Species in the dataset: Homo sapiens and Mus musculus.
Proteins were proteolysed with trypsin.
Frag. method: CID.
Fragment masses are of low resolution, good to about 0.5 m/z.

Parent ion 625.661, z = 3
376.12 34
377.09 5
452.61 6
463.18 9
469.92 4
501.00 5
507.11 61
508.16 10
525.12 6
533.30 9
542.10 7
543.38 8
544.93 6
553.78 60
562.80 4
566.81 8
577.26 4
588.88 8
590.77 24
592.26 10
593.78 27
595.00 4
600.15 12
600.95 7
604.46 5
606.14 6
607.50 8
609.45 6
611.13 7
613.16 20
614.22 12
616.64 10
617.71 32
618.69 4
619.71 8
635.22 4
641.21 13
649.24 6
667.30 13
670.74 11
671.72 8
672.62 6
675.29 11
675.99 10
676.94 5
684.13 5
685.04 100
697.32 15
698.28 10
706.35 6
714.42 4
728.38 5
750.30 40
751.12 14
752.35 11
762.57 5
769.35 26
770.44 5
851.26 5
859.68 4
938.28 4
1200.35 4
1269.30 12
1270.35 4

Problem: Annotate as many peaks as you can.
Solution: 376.12 y1 +K(+229.16); 507.11 y2 +M; 606.14 y3 +V; 938.28 y6 +C(+57.02)GD; 553.78 y8^2 +PA; 617.71 y10^2 +GA; 667.30 y11^2 +V; 542.10 b6; 641.21 b7 +V; 769.35 b9 +GA; 1269.30 b14; 635.22 b14^2; 685.04 b15^2 +V; 750.30 b16^2 +M; 525.12 b6-NH3; 675.99 b15-H2O^2; 613.16 a7; 619.71 precursor-H2O^3; 377.09 y1+i; 508.16 y2+i; 770.44 b9+i; 1270.35 b14+i

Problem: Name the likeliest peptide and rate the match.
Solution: {"NVGTGLVGAPAC(+57.02)GDVMK(+229.16)": "99%"}

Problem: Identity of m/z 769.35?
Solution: The peak at m/z 769.35 is assigned to b9, which represents the first 9 residues (NVGTGLVGA), charge 1+.

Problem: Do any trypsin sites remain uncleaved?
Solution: There are none.